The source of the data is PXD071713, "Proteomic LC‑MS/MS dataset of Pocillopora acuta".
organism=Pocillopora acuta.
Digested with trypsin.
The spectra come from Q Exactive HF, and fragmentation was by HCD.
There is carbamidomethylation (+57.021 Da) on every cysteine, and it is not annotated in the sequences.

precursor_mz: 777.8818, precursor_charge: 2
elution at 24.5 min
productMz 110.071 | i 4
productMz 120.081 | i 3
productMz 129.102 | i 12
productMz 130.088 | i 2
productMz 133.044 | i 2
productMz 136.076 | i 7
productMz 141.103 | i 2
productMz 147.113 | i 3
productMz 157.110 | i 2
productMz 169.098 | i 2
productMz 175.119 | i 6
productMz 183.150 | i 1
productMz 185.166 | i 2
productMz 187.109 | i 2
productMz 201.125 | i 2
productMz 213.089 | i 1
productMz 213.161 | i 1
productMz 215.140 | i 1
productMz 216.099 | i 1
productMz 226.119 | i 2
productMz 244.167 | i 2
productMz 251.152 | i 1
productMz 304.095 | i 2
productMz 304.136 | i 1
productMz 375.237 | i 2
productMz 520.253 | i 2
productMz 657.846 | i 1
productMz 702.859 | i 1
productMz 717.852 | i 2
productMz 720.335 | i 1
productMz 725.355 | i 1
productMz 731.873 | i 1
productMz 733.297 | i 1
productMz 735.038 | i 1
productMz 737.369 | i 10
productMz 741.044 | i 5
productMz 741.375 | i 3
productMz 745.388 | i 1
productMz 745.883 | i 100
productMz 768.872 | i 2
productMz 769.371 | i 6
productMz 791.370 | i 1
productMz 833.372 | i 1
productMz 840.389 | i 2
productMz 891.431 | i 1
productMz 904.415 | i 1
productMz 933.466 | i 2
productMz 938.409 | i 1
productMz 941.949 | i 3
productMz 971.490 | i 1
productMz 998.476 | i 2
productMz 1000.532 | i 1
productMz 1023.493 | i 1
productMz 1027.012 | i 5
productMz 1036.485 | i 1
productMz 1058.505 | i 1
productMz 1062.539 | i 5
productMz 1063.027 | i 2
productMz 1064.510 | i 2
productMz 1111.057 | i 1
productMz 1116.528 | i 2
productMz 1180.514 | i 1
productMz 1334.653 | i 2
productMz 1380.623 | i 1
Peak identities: 175.119 y1 +R, 375.237 y3 +SL, 520.253 b4, 720.335 b6 +AE, 791.370 b7 +A, 938.409 b8 +M(ox), 1180.514 b10 +IE, 1380.623 b12 +SL, 157.110 y1-H2O, 1334.653 y12-CH4SO, 1116.528 b10-CH4SO, 745.883 p-CH4SO^2, 768.872 p-H2O^2, 769.371 p-NH3^2, 136.076 Y immonium
Assignment: RYAEAEAM(ox)IESLR
Estimated probability: 90%
Precursor error: -1.1 ppm
Protein: Uncharacterized protein (pdam_00001018, A0A3M6T619)
Precursor neutral mass: 1553.749 Da
Order not shown by the fragments: R1-E4, A5-E6, I9-E10, S11-L12